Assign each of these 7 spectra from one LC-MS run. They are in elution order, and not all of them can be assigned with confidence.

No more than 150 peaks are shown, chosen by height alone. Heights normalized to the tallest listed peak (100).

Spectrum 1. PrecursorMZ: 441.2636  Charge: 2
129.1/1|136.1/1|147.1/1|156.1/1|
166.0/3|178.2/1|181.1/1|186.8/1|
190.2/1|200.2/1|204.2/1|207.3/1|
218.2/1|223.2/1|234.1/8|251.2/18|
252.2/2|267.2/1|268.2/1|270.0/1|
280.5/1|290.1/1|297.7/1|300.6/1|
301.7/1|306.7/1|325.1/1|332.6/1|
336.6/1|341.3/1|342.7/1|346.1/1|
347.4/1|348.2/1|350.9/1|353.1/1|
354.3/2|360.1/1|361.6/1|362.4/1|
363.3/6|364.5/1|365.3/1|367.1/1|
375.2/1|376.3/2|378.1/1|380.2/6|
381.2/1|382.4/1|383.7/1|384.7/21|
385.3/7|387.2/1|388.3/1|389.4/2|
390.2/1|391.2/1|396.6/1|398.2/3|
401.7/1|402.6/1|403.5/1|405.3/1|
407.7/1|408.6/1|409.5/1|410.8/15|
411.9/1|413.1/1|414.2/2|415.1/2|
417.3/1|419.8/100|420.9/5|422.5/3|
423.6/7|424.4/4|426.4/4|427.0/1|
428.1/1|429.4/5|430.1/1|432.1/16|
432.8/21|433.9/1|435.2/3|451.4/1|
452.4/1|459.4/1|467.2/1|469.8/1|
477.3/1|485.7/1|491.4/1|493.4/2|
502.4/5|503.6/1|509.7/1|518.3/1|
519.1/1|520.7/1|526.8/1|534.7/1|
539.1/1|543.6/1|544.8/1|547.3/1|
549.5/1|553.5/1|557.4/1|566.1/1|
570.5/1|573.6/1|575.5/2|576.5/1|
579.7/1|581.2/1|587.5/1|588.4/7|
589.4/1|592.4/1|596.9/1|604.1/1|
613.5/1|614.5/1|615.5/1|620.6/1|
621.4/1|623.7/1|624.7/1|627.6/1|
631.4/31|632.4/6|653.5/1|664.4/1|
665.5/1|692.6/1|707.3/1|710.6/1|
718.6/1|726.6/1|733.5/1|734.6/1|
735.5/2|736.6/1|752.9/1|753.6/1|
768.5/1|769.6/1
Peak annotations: 502.4 = y4 | 631.4 = y5 | 384.7 = y6++ | 251.2 = b2 | 380.2 = b3 | 493.4 = b4 | 735.5 = b6 | 432.1 = precursor-H2O++ | 381.2 = b3 13C | 503.6 = y4 13C | 632.4 = y5 13C | 736.6 = b6 13C
Candidates:
#1 IHEIK(+43.01)AK [moderate, 80%]
#2 IHEIKAK(+43.01) [very weak, 10%]
Positional isomers that this scan does not fully resolve.
Source protein: Trigger factor (tig, P80698)
Taxon: Bacillus subtilis

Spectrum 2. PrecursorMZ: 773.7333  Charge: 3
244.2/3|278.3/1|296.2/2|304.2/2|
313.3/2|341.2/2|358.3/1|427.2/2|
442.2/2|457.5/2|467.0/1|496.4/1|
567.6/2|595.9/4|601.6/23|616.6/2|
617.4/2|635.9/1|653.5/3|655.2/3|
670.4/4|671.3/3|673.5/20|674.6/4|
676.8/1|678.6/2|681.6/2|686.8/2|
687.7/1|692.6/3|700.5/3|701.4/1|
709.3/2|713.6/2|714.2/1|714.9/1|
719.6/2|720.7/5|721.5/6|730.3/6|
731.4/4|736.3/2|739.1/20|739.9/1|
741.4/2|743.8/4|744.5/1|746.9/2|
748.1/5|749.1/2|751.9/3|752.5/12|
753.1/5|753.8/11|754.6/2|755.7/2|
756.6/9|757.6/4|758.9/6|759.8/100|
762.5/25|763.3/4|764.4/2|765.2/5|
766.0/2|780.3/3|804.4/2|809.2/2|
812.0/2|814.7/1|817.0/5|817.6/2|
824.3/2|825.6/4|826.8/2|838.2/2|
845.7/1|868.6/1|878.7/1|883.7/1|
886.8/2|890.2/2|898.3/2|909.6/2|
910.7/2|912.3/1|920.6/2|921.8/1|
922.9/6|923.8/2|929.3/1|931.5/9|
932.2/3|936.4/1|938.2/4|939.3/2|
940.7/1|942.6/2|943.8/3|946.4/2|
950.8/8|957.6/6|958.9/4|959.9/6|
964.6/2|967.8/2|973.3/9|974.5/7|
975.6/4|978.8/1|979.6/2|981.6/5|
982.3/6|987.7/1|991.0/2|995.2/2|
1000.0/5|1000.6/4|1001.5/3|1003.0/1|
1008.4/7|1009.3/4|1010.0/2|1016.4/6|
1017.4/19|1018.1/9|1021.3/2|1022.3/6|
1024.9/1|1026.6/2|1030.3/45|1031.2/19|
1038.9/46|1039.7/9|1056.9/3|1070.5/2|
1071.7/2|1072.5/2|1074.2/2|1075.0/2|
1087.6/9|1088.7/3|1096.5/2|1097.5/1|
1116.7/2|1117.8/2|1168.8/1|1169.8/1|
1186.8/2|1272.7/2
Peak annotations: 244.2 = y2 | 670.4 = y6 | 673.5 = y12++ | 601.6 = y16+++ | 1087.6 = b9 | 1038.9 = b18++ | 1030.3 = b18-NH3++ | 1088.7 = b9 13C
Candidates:
#1 (+43.01)-FIVDRNGEIVGRYSPNTNPK [weak, 60%]

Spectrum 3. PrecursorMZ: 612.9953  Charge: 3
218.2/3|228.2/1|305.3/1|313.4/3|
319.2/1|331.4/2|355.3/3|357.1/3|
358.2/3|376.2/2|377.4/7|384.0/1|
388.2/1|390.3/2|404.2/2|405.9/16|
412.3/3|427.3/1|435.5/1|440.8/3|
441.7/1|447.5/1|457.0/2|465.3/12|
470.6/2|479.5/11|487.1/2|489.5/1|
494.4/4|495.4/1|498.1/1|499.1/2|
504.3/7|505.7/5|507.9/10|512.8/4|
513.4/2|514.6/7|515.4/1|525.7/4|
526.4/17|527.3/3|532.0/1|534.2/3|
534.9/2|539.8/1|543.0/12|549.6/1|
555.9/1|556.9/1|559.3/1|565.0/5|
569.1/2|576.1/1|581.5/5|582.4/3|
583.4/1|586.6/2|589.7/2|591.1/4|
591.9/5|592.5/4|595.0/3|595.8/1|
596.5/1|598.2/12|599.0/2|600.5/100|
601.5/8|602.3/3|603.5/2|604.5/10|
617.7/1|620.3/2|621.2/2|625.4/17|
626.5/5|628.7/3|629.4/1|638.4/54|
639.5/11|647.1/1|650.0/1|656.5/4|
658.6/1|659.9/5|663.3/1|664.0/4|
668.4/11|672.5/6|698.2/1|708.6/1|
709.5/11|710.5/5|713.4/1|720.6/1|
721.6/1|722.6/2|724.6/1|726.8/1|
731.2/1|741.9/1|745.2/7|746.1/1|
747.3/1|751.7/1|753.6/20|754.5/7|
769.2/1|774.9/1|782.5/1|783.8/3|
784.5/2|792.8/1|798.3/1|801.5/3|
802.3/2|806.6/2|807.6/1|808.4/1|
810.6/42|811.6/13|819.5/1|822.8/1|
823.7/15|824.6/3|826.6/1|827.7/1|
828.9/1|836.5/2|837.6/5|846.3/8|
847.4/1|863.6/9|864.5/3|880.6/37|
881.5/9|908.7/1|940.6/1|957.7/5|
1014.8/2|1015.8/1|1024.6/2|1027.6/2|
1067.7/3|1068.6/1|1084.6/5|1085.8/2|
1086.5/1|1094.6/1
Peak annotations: 218.2 = y2 | 331.4 = y3 | 494.4 = y4 | 581.5 = y5 | 638.4 = y6 | 709.5 = y7 | 823.7 = y8 | 880.6 = y9 | 1027.6 = y10 | 1084.6 = y11 | 543.0 = y11++ | 656.5 = y13++ | 526.4 = b5 | 625.4 = b6 | 753.6 = b7 | 405.9 = b8++ | 957.7 = b9 | 479.5 = b9++ | 507.9 = b10++ | 565.0 = b11++ | 600.5 = b12++ | 672.5 = b14++ | 846.3 = b17++ | 863.6 = y9-NH3 | 810.6 = b8 or b16++ | 495.4 = y4 13C | 527.3 = b5 13C | 626.5 = b6 13C | 639.5 = y6 13C | 710.5 = y7 13C | 754.5 = b7 13C | 864.5 = y9-NH3 13C | 881.5 = y9 13C | 1085.8 = y11 13C
Candidates:
#1 (+43.01)-GARVVVQGFGNAGSYLAK [weak, 55%]

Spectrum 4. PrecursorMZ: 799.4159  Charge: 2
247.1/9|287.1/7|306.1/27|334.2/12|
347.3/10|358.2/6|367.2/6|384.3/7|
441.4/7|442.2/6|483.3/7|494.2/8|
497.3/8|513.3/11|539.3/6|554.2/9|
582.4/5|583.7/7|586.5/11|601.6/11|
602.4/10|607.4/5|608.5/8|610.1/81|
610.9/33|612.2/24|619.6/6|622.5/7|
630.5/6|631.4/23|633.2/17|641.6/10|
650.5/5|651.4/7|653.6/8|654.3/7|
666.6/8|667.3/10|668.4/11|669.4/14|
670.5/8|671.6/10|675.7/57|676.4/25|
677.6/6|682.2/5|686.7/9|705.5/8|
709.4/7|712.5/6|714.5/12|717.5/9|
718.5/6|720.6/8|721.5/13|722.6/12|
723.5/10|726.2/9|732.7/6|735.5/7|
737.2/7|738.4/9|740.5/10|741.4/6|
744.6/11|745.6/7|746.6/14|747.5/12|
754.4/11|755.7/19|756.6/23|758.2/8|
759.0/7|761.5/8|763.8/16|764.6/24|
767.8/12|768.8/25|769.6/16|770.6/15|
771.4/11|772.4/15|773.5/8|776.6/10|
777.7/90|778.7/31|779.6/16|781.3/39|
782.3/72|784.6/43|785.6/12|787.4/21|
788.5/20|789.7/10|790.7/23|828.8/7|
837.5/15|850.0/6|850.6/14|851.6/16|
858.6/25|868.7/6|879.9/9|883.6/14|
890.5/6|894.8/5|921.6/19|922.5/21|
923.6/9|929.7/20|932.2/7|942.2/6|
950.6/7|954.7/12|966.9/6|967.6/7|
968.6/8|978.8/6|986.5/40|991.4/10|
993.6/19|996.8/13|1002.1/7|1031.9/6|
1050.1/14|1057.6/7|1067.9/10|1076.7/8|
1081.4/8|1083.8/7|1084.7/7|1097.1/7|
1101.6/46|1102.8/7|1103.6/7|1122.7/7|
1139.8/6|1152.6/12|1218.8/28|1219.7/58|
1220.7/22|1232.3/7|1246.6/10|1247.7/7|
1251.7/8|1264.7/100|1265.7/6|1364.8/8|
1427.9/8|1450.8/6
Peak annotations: 347.3 = y3 | 631.4 = y6 | 744.6 = y7 | 858.6 = y8 | 986.5 = y10 | 1101.6 = y11 | 1264.7 = y12 | 714.5 = y13++ | 334.2 = b2 | 497.3 = b3 | 612.2 = b4 | 669.4 = b5 | 740.5 = b6 | 967.6 = b8 | 1081.4 = b9 | 1152.6 = b10 | 1251.7 = b11 | 1364.8 = b12 | 968.6 = y10-H2O | 1246.6 = y12-H2O | 651.4 = b5-H2O | 306.1 = a2 | 745.6 = y7 13C | 1102.8 = y11 13C | 1265.7 = y12 13C
Candidates:
#1 (+57.02)-LYYDGANLNAVLSK [moderate, 70%]

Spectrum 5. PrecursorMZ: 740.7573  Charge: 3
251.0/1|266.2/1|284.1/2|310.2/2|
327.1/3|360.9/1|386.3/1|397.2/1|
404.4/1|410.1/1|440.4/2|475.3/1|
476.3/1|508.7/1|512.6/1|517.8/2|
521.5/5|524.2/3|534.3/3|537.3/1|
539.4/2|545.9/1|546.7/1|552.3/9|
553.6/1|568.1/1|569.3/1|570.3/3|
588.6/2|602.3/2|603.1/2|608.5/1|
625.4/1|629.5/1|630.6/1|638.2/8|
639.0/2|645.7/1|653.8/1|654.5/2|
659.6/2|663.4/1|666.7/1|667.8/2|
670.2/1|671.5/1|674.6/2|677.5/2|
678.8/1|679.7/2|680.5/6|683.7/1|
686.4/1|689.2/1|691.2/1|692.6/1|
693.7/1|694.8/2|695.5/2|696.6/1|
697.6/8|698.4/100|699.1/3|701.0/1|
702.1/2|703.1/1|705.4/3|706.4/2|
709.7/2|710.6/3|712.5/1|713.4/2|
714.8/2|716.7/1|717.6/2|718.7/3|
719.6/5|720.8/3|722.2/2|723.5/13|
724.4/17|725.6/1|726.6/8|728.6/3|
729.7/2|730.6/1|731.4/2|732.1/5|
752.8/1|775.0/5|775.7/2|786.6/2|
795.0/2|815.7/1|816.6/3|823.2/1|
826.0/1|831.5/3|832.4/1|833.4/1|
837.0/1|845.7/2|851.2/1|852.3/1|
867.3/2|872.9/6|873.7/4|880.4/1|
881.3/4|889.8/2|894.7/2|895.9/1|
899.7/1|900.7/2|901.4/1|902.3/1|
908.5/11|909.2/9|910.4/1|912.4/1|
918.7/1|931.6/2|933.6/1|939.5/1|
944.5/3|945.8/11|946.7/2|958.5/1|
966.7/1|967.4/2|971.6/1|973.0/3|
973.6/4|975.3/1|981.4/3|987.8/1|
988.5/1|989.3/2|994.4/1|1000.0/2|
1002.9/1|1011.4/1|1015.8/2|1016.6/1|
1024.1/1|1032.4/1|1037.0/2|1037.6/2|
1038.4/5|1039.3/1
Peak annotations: 945.8 = y8 | 638.2 = b12++ | 816.6 = b15++ | 908.5 = b17++ | 946.7 = y8 13C
Candidates:
#1 REIIHAVLTGLALDQ(+0.98)LAEQK via the M+1 peak [weak, 60%]
#2 REIIHAVLTGLALDQLAEQK via the M+2 peak [very weak, 30%]
A deamidated peptide is hard to tell from a heavier isotope of the unmodified one.
Source protein: Uncharacterized protein YpjQ (ypjQ, P54173)
Taxon: Bacillus subtilis

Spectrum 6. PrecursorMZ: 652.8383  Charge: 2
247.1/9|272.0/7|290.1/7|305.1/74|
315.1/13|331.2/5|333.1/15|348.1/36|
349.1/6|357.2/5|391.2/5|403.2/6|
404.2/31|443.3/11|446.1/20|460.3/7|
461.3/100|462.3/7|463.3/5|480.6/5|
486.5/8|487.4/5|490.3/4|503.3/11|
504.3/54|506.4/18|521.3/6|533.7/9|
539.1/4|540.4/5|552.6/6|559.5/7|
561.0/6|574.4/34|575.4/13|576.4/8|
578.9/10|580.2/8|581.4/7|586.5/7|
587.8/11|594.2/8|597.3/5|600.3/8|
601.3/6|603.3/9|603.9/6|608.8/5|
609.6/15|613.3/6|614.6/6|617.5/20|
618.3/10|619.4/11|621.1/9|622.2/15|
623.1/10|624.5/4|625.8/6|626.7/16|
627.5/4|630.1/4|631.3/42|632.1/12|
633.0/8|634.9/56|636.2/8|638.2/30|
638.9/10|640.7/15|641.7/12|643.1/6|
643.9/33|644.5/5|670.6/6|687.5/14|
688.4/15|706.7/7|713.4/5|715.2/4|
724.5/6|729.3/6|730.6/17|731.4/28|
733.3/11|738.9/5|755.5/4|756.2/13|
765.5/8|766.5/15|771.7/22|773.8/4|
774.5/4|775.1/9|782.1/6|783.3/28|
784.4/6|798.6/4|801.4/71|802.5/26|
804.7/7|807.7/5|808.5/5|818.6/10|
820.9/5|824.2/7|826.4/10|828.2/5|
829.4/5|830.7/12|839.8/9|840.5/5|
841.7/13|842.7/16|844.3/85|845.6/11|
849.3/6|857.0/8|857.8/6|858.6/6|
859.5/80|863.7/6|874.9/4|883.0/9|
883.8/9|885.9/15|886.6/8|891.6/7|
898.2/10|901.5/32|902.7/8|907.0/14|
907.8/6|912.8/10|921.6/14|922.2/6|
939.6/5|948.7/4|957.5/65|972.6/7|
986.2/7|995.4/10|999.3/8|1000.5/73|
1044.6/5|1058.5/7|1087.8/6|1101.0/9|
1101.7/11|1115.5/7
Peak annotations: 404.2 = y4 | 461.3 = y5 | 574.4 = y6 | 687.5 = y7 | 859.5 = y9 | 1087.8 = y11 | 333.1 = b3 | 446.1 = b4 | 503.3 = b5 | 731.4 = b7 | 844.3 = b8 | 901.5 = b9 | 1000.5 = b10 | 1101.7 = b11 | 443.3 = y5-H2O | 315.1 = b3-H2O | 600.3 = b6-H2O | 713.4 = b7-H2O | 826.4 = b8-H2O | 305.1 = y3 or a3 | 643.9 = precursor-H2O++ | 462.3 = y5 13C | 575.4 = y6 13C
Candidates:
#1 (+43.01)-SSDLGDLIGVTGK [strong, 90%]
Modifications: carbamylation on the N-terminus
Formula: C54H93N15O22
Mass error: +0.1 ppm
Source protein: Lysine--tRNA ligase (lysS, P37477)
Taxon: Bacillus subtilis
Stretches of unproven order: S1-S2, G12-K13

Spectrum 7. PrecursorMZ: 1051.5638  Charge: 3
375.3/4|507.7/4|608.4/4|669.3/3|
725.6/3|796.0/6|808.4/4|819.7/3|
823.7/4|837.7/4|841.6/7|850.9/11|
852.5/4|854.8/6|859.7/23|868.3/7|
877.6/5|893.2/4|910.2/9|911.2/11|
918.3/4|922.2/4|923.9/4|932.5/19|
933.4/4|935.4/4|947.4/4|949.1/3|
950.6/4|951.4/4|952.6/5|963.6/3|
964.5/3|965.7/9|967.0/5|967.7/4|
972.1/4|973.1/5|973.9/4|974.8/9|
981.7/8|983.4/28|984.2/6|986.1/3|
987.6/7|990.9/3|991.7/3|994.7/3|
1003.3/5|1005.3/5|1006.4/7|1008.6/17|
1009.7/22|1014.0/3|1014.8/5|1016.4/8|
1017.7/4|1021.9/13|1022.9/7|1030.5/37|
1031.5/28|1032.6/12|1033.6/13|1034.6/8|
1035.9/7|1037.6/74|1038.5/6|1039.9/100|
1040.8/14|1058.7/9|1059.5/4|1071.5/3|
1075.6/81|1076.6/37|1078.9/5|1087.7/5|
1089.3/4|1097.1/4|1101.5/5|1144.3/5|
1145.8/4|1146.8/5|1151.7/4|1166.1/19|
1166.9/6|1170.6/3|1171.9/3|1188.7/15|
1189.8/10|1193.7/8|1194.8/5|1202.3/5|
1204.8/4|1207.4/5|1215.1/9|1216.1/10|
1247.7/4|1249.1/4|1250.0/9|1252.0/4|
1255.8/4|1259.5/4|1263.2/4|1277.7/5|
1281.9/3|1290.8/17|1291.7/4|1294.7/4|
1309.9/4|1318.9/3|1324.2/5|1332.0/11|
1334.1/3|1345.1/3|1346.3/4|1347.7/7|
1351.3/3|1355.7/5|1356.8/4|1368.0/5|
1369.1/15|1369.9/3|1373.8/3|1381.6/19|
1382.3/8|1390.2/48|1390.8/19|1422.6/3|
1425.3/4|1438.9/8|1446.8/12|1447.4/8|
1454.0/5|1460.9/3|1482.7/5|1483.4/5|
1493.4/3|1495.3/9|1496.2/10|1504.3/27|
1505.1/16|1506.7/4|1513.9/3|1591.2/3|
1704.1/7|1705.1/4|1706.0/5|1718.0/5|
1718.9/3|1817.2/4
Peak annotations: 375.3 = y3 | 952.6 = y8 | 1193.7 = y10 | 1290.8 = y11 | 850.9 = y15++ | 983.4 = y18++ | 1039.9 = y19++ | 859.7 = b7 | 1075.6 = b9 | 1188.7 = b10 | 1454.0 = b13 | 932.5 = b17++ | 1166.1 = b21++ | 1215.1 = b22++ | 1390.2 = b25++ | 1496.2 = y27-H2O++ | 1058.7 = b9-NH3 | 1250.0 = b23-H2O++ | 1446.8 = y13 or b26++ | 1059.5 = b9-NH3 13C | 1076.6 = b9 13C | 1189.8 = b10 13C | 1194.8 = y10 13C | 1291.7 = y11 13C
Candidates:
#1 (+43.01)-TLGRFQLTDIPPAPRGVPQIEVSFDIDK [moderate, 70%]

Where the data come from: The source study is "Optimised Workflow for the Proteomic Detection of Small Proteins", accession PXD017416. The analysed material came from Bacillus subtilis subsp. subtilis str. 168. Proteins were cut into peptides with trypsin. Fragmentation: CID. Expect fragment mass errors of up to 0.5 m/z.